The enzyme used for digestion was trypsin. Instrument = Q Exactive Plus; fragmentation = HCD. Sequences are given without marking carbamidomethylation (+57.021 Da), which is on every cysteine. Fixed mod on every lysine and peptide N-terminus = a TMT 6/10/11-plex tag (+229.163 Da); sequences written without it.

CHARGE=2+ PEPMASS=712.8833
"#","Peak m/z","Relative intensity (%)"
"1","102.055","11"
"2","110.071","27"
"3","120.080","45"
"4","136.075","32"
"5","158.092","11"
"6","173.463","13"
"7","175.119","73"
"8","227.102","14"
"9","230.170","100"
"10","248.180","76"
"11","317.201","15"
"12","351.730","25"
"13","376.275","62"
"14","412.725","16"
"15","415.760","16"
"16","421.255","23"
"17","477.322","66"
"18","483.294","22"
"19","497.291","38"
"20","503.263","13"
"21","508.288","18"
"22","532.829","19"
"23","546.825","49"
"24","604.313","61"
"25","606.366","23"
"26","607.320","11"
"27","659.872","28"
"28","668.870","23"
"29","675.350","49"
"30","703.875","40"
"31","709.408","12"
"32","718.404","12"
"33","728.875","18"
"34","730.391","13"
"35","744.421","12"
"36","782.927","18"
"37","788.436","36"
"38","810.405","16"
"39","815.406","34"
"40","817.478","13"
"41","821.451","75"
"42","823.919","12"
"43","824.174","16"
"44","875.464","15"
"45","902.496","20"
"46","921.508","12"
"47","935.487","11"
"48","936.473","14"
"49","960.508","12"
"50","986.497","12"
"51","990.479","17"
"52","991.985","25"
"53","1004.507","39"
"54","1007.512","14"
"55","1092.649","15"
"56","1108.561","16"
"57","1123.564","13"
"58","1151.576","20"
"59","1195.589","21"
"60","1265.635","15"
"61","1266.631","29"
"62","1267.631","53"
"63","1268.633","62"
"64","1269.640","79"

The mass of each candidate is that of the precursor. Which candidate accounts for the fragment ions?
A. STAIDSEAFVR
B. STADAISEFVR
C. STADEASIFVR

B, peptide STADAISEFVR. Ion types: b and y; matched: 8 for A, 13 for B and 10 for C.

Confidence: 0.99
Peak assignments: E immonium = 102.055, F immonium = 120.080, y1-NH3 = 158.092, y1 = 175.119, cleaved tag = 230.170, b1 = 317.201, y3 = 421.255, b4 = 604.313, b5 = 675.350, p-H2O++ = 703.875, b6 = 788.436, y7 = 821.451, b7 = 875.464, y8 = 936.473, b8-H2O = 986.497, y9-NH3 = 990.479, b8 = 1004.507, y9 = 1007.512, y10 = 1108.561, b9 = 1151.576